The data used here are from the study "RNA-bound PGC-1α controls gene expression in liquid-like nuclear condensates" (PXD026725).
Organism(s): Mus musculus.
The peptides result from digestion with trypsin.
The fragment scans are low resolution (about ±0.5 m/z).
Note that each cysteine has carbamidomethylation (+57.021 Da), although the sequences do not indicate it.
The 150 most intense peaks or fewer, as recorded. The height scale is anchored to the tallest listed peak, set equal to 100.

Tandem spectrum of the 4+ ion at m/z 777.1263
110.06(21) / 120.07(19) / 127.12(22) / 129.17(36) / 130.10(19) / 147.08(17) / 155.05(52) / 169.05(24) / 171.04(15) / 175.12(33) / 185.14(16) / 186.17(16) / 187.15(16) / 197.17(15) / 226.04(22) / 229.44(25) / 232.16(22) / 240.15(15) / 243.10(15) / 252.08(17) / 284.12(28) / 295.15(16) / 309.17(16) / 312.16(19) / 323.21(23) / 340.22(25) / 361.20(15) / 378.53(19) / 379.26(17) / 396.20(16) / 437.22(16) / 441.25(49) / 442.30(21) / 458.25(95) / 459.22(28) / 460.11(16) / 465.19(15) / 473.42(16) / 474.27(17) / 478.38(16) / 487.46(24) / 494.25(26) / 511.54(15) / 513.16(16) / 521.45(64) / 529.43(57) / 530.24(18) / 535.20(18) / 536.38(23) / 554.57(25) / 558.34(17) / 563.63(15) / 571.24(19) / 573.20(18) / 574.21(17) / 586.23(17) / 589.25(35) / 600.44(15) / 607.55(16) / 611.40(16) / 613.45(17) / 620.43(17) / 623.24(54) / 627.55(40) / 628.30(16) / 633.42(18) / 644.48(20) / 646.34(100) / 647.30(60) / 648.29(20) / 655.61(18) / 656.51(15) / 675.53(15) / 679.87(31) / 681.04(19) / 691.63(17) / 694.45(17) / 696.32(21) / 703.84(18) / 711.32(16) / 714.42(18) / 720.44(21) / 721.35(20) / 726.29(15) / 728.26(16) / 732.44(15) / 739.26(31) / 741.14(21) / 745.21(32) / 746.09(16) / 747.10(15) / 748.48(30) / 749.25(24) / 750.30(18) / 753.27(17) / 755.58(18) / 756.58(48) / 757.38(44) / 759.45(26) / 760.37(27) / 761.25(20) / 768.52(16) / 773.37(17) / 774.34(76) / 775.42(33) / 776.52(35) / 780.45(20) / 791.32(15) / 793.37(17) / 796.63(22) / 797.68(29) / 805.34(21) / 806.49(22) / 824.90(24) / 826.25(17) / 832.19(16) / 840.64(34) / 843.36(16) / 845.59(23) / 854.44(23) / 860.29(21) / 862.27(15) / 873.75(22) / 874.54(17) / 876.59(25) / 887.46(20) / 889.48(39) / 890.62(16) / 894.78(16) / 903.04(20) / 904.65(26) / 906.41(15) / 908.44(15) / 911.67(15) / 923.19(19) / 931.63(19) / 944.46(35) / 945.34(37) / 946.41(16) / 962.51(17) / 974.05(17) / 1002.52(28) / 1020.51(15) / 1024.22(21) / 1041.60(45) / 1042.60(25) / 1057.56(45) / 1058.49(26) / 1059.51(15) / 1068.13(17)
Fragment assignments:
ion	m/z
y1	175.12
b4	243.10
b5	340.22
y3	361.20
b6	437.22
y4	458.25
y4 13C	459.22
b7	494.25
y10(2+)	529.43
y5-H2O	571.24
y5	589.25
y6	646.34
b19(2+)	748.48
y7	774.34
y7 13C	775.42
b21(2+)	845.59
y8	887.46
y20(2+)	931.63
y9	944.46
b12	962.51
y10	1057.56
y10 13C	1058.49
Leading candidate: GGAGPPGPEGGKGPAGPPGPPGASGSP[+15.9949]GLQGMPGER (55%); else GGAGPPGPEGGKGPAGPPGPP[+15.9949]GASGSPGLQGMPGER (20%); else GGAGPPGPEGGKGPAGPP[+15.9949]GPPGASGSPGLQGMPGER (20%)
Too few site-determining ions to place the modification firmly.
Taxon: Mus musculus
Observed mass: 3104.476 Da